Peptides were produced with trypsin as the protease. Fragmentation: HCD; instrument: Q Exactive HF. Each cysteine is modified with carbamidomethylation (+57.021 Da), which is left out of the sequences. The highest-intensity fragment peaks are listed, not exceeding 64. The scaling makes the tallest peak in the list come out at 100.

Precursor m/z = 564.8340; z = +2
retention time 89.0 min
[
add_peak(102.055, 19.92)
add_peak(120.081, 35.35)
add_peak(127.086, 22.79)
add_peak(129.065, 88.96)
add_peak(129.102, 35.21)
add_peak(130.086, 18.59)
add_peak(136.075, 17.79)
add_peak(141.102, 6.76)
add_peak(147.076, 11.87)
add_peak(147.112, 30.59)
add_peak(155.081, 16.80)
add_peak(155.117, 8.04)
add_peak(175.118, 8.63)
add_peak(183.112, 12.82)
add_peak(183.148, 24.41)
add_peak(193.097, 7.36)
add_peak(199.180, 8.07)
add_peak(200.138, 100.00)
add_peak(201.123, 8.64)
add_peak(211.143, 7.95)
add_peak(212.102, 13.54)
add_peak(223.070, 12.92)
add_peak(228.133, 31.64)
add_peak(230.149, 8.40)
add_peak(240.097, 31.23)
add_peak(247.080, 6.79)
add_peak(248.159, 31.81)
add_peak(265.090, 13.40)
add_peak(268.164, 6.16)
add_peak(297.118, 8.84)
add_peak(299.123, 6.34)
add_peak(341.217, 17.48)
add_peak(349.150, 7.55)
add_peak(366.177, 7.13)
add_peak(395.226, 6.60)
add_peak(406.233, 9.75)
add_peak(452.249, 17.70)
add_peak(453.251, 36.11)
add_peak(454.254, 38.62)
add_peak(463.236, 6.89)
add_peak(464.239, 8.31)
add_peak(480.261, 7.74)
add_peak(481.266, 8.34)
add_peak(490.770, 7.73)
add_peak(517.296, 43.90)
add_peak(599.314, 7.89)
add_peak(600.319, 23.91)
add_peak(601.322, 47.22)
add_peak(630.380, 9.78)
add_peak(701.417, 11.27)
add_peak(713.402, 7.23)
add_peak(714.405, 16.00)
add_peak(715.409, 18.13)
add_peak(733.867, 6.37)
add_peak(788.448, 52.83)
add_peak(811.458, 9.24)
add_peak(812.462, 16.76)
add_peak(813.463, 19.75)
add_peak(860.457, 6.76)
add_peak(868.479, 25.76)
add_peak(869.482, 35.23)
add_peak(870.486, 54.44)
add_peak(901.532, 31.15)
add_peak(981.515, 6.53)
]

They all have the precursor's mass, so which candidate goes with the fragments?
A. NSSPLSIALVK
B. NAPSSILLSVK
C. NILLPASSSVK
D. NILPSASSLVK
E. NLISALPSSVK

It's E: NLISALPSSVK.

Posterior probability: 99%
Annotation:
| m/z | ion |
|---|---|
| 200.14 | a2 |
| 788.45 | y8 |
| 517.30 | y5 |
| 129.10 | y1-H2O |
| 228.13 | b2 |
| 901.53 | y9 |
| 147.11 | y1 |
| 130.09 | y1-NH3 |
| 341.22 | b3 |
| 701.42 | y7 |
| 630.38 | y6 |